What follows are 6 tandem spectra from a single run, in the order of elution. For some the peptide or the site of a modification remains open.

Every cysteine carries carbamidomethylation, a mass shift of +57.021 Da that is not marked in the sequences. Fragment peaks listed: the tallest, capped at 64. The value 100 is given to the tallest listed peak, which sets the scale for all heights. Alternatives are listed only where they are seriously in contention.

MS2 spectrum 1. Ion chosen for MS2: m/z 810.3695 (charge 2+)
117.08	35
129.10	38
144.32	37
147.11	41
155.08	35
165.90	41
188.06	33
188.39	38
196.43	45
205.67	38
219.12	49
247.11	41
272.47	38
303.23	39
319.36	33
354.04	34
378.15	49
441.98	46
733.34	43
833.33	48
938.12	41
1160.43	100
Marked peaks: no assignments
Possible identities: unidentified

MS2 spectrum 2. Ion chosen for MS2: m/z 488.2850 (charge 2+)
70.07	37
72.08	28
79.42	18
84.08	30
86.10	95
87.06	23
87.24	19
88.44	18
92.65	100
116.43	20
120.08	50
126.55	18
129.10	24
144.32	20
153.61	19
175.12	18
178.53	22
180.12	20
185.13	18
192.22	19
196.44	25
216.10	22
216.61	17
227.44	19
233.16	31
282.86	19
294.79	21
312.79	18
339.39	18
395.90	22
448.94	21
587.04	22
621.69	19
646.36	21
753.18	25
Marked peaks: no assignments
Possible identities: no confident match

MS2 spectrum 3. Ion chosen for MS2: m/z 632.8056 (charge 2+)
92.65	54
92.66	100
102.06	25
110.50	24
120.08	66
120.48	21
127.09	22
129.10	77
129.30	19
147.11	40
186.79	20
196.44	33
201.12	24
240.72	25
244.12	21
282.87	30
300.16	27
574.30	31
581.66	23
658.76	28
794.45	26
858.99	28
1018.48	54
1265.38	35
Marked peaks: no assignments
Possible identities: not identified

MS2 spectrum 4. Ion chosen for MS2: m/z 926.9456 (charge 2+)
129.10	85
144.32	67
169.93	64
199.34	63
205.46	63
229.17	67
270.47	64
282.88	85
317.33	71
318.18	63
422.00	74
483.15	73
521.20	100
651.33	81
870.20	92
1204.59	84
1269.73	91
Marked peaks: no assignments
Possible identities: no peptide assigned

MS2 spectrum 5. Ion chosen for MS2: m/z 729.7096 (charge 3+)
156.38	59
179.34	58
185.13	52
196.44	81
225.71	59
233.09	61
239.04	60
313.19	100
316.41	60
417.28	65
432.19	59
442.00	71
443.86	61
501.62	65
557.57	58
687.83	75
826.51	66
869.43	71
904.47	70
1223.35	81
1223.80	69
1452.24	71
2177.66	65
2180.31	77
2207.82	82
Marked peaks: no assignments
Possible identities: no reliable match

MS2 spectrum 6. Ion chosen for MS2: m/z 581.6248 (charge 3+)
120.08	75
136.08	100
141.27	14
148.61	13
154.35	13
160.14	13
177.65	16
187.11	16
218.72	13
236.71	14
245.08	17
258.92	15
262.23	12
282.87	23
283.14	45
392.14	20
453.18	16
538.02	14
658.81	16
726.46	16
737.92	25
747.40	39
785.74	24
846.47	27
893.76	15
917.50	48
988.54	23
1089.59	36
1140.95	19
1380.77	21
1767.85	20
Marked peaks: 747.40 (y6); 846.47 (y7 +V); 917.50 (y8 +A); 988.54 (y9 +A); 1089.59 (y10 +T); 283.14 (a2); 187.11 (internal VS); 245.08 (internal ED); 392.14 (internal FED); 120.08 (Imm-F); 136.08 (Imm-Y)
Possible identities:
- YFEDVTAAVSELRDK (confidence 50%)
- YFEDVTAAVTEVRDK (confidence 40%)
The fragments do not clearly separate these candidates.

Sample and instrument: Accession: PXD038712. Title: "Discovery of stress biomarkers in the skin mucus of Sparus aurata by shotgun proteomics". In terms of species, the sample is from Sparus aurata. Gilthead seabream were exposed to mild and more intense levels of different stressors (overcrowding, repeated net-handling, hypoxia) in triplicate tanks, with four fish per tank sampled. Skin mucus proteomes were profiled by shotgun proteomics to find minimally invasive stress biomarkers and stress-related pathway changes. Recorded for this sample: material: skin mucus; treatment: hypoxia. Protein digestion was performed with trypsin. The instrument in this experiment was Q Exactive.